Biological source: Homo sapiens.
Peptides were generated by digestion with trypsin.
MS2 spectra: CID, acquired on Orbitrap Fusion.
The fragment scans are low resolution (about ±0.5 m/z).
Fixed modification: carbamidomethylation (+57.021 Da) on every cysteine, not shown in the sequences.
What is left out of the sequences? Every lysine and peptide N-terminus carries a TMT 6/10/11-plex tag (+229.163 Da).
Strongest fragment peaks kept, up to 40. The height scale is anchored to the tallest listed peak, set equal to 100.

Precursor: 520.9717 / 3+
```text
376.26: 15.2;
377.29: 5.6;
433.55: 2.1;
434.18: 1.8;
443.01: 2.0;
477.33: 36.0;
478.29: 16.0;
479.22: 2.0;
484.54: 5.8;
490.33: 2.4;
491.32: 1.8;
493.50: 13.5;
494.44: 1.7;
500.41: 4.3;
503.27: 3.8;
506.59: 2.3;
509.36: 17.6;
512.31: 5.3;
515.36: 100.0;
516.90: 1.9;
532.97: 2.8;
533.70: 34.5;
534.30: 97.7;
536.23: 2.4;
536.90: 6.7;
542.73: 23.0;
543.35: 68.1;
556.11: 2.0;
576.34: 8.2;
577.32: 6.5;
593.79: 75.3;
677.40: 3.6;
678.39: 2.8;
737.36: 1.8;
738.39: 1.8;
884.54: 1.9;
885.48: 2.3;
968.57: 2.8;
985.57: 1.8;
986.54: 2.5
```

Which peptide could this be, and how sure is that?
ASFTTFTVTK
Match probability: 99%

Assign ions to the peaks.
376.26 y1 | 477.33 y2 | 576.34 y3 | 677.40 y4 | 737.36 b5 | 884.54 b6 | 985.57 b7 | 493.50 b7²⁺ | 542.73 b8²⁺ | 593.79 b9²⁺ | 533.70 b8-H2O²⁺ | 515.36 precursor-H2O³⁺ | 377.29 y1 isotope

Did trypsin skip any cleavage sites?
The peptide contains none.

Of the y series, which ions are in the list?
y1, y2, y3 and y4.

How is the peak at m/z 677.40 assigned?
m/z 677.40 is labelled y4, which refers to the last 4 residues (TVTK), charge 1+.

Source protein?
Caveolin-1 (CAV1, Q03135), residues 87 to 96.